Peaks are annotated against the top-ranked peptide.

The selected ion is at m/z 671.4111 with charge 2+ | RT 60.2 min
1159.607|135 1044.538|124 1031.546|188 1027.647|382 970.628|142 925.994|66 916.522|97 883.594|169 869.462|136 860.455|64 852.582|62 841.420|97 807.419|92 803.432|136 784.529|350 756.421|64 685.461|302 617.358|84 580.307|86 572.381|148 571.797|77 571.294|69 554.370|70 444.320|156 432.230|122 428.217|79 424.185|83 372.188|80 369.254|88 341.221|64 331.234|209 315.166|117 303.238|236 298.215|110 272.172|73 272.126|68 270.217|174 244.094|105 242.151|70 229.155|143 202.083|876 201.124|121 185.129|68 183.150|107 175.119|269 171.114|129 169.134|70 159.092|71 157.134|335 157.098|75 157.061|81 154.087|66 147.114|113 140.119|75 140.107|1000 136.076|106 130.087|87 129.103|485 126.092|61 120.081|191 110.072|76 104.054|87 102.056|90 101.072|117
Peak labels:
101.072 → imm Q
129.103 → y1-H2O
130.087 → y1-NH3
147.114 → y1
202.083 → b2
315.166 → b3
331.234 → y2
372.188 → b4
444.320 → y3
554.370 → y4-H2O
572.381 → y4
685.461 → y5
784.529 → y6
883.594 → y7
970.628 → y8
1027.647 → y9
Sequence: SNLGSVVLQLK[Propionyl]K - 0.90
Calculated mass: 1340.8028 Da | Precursor mass error: +3.6 ppm | Backbone bonds with an ion: 10 of 11 | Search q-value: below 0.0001 | Protein match: ATP-dependent RNA helicase DHX15 (DHX15, O43143) | Position in protein: 505-516

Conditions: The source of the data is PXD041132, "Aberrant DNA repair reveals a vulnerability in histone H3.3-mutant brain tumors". Species: Homo sapiens. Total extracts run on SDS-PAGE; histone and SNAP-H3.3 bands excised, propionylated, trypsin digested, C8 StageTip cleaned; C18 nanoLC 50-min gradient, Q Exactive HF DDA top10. Recorded for this sample: strain: U2OS; material: cells (histone gel bands from total extract). The proteins had been digested by trypsin. Which instrument and fragmentation? Q Exactive HF and HCD.